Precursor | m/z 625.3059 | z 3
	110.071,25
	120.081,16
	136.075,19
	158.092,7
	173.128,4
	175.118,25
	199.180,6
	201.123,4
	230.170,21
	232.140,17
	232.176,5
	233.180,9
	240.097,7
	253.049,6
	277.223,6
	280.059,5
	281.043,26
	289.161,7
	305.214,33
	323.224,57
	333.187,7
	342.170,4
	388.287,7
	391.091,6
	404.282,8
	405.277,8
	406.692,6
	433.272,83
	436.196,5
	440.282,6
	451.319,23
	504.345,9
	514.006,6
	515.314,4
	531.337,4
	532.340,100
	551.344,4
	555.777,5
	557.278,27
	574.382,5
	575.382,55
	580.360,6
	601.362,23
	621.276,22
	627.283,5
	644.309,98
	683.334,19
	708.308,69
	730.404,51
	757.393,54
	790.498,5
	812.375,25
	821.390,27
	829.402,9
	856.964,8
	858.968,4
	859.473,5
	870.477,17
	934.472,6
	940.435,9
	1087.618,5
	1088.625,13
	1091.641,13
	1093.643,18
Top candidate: (+304.21)-QVC(+47.98)EQLISGQM(+15.99)NR - very likely, 90%
Monoisotopic mass: 1872.8994 Da
Error: -1.9 ppm
Bond coverage: 11 of 12
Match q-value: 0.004
Organism: Homo sapiens
Precursor neutral mass: 1872.896 Da
Residues the ladder does not order: G9-Q10
Fragment assignments: 158.092 = y1-17; 175.118 = y1; 289.161 = y2; 305.214 = intact tag; 405.277 = a1; 433.272 = b1; 436.196 = y3; 504.345 = a2; 515.314 = b2-17; 532.340 = b2; 557.278 = y5-64; 621.276 = y5; 644.309 = y6-64; 683.334 = b3; 708.308 = y6; 757.393 = y7-64; 812.375 = b4; 821.390 = y7; 870.477 = y8-64; 934.472 = y8; 940.435 = b5

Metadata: Sample: Homo sapiens. Proteolysis: trypsin. Spectra were recorded on Orbitrap Exploris 480 using HCD fragmentation.